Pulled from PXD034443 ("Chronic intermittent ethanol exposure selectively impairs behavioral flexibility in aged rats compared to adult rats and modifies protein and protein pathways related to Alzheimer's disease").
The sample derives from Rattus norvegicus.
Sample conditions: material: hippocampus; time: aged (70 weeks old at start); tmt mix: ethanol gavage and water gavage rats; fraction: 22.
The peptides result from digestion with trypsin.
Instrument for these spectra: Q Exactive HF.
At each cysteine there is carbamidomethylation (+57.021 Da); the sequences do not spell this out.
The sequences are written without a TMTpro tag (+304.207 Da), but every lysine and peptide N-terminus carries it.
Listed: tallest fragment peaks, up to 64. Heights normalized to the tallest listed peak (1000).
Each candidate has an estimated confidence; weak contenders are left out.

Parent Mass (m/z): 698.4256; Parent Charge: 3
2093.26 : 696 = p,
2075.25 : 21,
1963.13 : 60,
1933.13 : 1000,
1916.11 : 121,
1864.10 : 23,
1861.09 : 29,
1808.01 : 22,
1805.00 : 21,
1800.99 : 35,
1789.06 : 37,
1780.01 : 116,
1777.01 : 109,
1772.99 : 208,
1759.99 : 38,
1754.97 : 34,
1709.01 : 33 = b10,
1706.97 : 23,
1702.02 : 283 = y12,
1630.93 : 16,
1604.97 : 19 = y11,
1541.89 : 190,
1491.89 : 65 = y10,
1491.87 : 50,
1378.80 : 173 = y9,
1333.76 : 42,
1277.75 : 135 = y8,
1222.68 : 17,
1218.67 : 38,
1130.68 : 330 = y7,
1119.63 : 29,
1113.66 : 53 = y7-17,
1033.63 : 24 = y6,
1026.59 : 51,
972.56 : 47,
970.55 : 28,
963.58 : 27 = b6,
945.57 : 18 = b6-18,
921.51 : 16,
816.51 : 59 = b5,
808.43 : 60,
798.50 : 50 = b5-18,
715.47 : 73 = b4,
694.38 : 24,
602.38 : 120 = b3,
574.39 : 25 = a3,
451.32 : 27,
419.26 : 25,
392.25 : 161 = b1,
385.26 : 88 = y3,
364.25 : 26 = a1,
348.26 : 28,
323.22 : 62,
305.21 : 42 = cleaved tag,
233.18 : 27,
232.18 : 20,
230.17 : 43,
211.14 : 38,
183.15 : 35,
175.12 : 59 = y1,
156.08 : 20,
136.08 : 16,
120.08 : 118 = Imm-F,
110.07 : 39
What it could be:
1) SPLLTFPSKEPLR: 99%
Elemental formula: C85[13C]14H163N19[15N]4O25
Calculated mass: 2092.2542 Da
Precursor mass error: +0.4 ppm
Intensity explained: 48%
Backbone bonds with an ion: 9 of 12
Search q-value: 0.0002
Observed mass: 2092.255 Da
Order not fixed by the main ion series: S8-E10, P11-L12